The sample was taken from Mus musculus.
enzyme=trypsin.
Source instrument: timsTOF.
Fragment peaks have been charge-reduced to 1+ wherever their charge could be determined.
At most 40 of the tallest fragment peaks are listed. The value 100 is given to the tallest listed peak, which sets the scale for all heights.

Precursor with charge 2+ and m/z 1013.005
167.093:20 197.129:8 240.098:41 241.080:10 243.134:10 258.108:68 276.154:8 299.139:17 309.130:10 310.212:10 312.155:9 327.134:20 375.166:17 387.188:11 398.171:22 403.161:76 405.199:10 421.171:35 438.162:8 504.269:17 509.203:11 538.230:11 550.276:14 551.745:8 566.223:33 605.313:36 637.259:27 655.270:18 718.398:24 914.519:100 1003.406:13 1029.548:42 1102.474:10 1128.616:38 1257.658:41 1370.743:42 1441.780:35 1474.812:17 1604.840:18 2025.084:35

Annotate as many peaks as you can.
{"y2": 276.154, "y3": 405.199, "y4": 504.269, "y5": 605.313, "y6": 718.398, "y8": 914.519, "y9": 1029.548, "y10": 1128.616, "y11": 1257.658, "y12": 1370.743, "y13": 1441.780, "y14": 1604.840, "b2": 258.108, "b3": 421.171, "b5": 655.270, "y3-H2O": 387.188, "b2-H2O": 240.098, "b2-NH3": 241.080, "b3-H2O": 403.161, "b4-H2O": 566.223, "b5-H2O": 637.259, "int. PV": 197.129, "int. IE": 243.134, "int. YY-CO": 299.139, "int. PVL": 310.212, "int. VDP": 312.155, "int. YY": 327.134, "int. YYA": 398.171}

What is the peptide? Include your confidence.
EQYYAIEVDPVLTVEEK
Probability correct: 99%

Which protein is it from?
Cytosolic 5'-nucleotidase 3A (Nt5c3a, Q9D020), residues 124 to 140 (not unique: other genes encoding it, 1).

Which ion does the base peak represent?
At m/z 914.519 the ion is y8, which denotes the last 8 residues (PVLTVEEK), charge 1+.

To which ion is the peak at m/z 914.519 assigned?
m/z: 914.519 | Ion: y8 | Description: the last 8 residues (PVLTVEEK), charge 1+